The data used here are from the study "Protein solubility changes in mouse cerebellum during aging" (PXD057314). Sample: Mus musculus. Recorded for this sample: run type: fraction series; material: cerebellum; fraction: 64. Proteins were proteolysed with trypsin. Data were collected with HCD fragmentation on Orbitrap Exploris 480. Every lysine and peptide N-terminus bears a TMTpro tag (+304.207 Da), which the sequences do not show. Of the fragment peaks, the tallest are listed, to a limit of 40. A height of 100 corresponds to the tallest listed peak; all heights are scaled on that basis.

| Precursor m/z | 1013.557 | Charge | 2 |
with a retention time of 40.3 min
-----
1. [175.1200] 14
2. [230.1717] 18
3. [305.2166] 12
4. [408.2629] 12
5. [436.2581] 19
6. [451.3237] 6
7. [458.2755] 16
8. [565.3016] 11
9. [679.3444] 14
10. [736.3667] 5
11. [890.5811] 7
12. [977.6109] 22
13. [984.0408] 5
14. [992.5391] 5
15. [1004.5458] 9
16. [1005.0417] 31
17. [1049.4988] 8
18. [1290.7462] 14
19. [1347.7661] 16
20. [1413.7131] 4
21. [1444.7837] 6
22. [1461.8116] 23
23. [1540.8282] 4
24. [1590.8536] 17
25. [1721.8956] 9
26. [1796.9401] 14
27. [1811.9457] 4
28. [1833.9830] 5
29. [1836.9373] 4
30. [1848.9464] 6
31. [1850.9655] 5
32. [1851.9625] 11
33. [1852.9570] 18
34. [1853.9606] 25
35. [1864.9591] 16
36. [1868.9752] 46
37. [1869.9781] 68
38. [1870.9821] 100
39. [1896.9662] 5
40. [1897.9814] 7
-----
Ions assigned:
175.1200 → y1
458.2755 → y4
890.5811 → y5
977.6109 → y6
1290.7462 → y9
1347.7661 → y10
1461.8116 → y11
1590.8536 → y12
436.2581 → b1
565.3016 → b2
679.3444 → b3
736.3667 → b4
1049.4988 → b7
1444.7837 → y11-NH3
1833.9830 → b12-H2O
408.2629 → a1
1004.5458 → parent-H2O++
1005.0417 → parent-NH3++
305.2166 → tag ion
Proposed peptides:
  MENGPSESKPVSR, 99%
Intensity explained: 41%
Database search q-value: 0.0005
Source protein: DmX-like protein 2 (Dmxl2, Q8BPN8)
Protein's organism: Mus musculus
Measured neutral mass: 2025.099 Da